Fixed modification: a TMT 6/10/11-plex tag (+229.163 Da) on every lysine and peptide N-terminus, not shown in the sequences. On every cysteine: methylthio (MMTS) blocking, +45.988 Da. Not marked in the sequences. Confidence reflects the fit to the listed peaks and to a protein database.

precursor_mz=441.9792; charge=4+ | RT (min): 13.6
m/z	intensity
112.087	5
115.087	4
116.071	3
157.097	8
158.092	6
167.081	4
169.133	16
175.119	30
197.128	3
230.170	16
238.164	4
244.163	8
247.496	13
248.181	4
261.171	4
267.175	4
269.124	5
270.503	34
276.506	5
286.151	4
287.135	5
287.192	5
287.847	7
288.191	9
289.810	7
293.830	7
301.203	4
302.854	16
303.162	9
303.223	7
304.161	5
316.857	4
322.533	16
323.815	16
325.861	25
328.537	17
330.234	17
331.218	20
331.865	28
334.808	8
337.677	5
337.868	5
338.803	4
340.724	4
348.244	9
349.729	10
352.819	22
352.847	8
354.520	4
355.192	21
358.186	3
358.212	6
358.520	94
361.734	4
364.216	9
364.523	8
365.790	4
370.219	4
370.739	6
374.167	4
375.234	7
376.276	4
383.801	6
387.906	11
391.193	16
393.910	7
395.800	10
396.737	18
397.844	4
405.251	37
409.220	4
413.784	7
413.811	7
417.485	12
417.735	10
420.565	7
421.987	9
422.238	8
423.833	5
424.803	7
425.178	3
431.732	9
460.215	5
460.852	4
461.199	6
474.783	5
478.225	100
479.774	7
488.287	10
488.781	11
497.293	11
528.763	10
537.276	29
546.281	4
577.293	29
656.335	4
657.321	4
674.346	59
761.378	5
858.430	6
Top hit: TRPRS[+79.9663]PSPVSSER
Reliability: 0.98
Modified residues: phosphorylation on S5 | Molecular formula: C67[13C]4H123N23[15N]O26P | Intensity explained: 42% | Bonds covered: 11 of 12 | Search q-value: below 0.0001 | Source protein: Titin (Ttn, A2ASS6) | Position in protein: 34103-34115 | Species: Mus musculus | Observed mass: 1763.888 Da | Residues whose order the peaks leave open: P3-R4
Fragment matches: y1 (175.119), y2 (304.161), y3 (391.193), y4 (478.225), y5 (577.293), y6 (674.346), y6²⁺ (337.677), y7 (761.378), y8 (858.430), b1 (331.218), b2²⁺ (244.163), b4²⁺ (370.739), b4³⁺ (247.496), b5³⁺ (303.162), b7²⁺ (546.281), b7³⁺ (364.523), y1-NH3 (158.092), y2-H2O (286.151), y2-NH3 (287.135), y3-NH3 (374.167), y4-H2O (460.215), y4-NH3 (461.199), y6-H2O (656.335), y6-NH3 (657.321), b4-H2O²⁺ (361.734), b5-H3PO4²⁺ (405.251), b7-H3PO4²⁺ (497.293), b7-H2O²⁺ (537.276), a1 (303.223), prec-H3PO4⁴⁺ (417.485), immonium R-NH3 (112.087), cleaved tag (230.170), prec-H3PO4⁴⁺ M+1 (417.735)

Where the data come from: Species sampled: Mus musculus. Tissue proteins extracted, trypsin digested, TMT 10-plex labeled and pooled; acetyl-lysine immunoaffinity enrichment, then TiO2 phosphopeptide enrichment of flow-through; 2D nanoLC-MS/MS on Dionex UltiMate 3000 with Orbitrap Fusion Lumos, MS2 quantification. Proteins were subjected to digestion with trypsin. Instrument | Orbitrap Fusion Lumos.